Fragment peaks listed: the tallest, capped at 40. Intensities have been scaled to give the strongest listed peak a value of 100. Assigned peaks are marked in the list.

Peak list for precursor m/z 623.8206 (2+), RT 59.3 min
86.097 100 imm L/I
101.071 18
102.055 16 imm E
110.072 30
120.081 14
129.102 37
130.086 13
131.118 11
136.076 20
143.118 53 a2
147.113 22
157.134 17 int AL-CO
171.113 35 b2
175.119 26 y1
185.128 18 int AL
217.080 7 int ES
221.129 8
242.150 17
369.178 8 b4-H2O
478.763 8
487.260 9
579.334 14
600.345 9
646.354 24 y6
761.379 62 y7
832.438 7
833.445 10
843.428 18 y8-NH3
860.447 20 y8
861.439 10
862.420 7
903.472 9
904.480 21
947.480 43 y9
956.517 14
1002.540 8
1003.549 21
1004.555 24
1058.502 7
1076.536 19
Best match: GLESVDSEALAR (confidence 0.99)
Modified residues: none
Monoisotopic mass: 1245.6201 Da
Precursor error: +5.3 ppm
Backbone bonds with an ion: 6 of 11
Source protein: Formin-like protein 3 (FMNL3, Q8IVF7)
Location: 477-488
Measured neutral mass: 1245.627 Da

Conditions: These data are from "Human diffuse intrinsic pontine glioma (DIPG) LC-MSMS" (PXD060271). The sample analysed here came from Homo sapiens. The protease here was trypsin. Fragmentation: HCD; instrument: Q Exactive HF.